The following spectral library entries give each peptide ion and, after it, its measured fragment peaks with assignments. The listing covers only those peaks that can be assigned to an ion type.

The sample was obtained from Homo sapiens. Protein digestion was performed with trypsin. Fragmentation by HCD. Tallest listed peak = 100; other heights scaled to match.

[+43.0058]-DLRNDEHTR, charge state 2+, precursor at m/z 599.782
158.092 4 y1-NH3
175.119 19 y1
259.140 3 y2-NH3
276.167 5 y2
413.225 9 y3
499.262 8 int. LRND
511.761 4 y8-H2O²⁺
512.252 10 y8-NH3²⁺
520.765 100 y8²⁺
525.242 2 b4-NH3
542.267 13 b4
590.774 3 prec-H2O²⁺
591.267 25 prec-NH3²⁺
640.269 4 b5-NH3
657.294 11 b5
754.312 3 y6-NH3
769.313 3 b6-NH3
771.336 12 y6
786.338 6 b6
910.409 3 y7-NH3
ID confidence: 99%

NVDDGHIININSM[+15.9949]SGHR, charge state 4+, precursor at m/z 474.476
110.071 16 H immonium
175.119 20 y1
186.123 100 a2
200.139 14 int. IN-CO
214.118 16 b2
219.613 6 y4-H2O²⁺
228.133 12 int. IN
302.136 12 y5²⁺
312.180 7 y2
336.649 7 y6-H2O²⁺
345.652 17 y6²⁺
369.198 19 y3
394.161 7 y7-NH3²⁺
402.672 16 y7²⁺
425.140 20 int. DDGH
456.231 52 y4
459.217 7 y8²⁺
516.236 12 y9²⁺
522.918 5 y14³⁺
561.255 10 y15³⁺
561.595 15 y15³⁺+i
572.776 7 y10²⁺
603.264 20 y5
626.299 19 y6-CH4SO
690.298 35 y6
740.341 16 y7-CH4SO
787.315 9 y7-NH3
804.341 26 y7
864.415 5 b8
ID confidence: 99%

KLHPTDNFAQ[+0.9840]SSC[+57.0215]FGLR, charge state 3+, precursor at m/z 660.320
110.072 50 H immonium
120.081 100 F immonium
158.093 11 y1-NH3
171.113 11 int. GL
175.120 40 y1
199.109 14 int. PT
223.156 9 int. LH-CO
235.120 22 int. HP
242.186 19 b2
251.151 34 int. LH
296.124 9 int. PTD-H2O
314.136 16 int. PTD
345.225 43 y3
361.236 50 b3-H2O
379.246 60 b3
395.199 15 b7-NH3²⁺
403.713 11 b7²⁺
428.178 27 int. PTDN
468.241 9 b8-H2O²⁺
468.736 24 b8-NH3²⁺
469.215 38 y8-H2O²⁺
475.267 9 y4-NH3
477.247 29 b8²⁺
492.294 59 y4
504.256 9 b9-NH3²⁺
512.765 17 b9²⁺
575.247 21 int. PTDNF
646.284 9 int. PTDNFA
692.370 12 b6
789.388 15 b7-NH3
806.417 41 b7
809.362 14 y7-NH3
826.392 13 y7
936.466 11 b8-NH3
937.426 32 y8-H2O
938.409 71 y8-NH3
953.483 29 b8
955.434 89 y8
1024.524 29 b9
1026.471 42 y9
ID confidence: 99%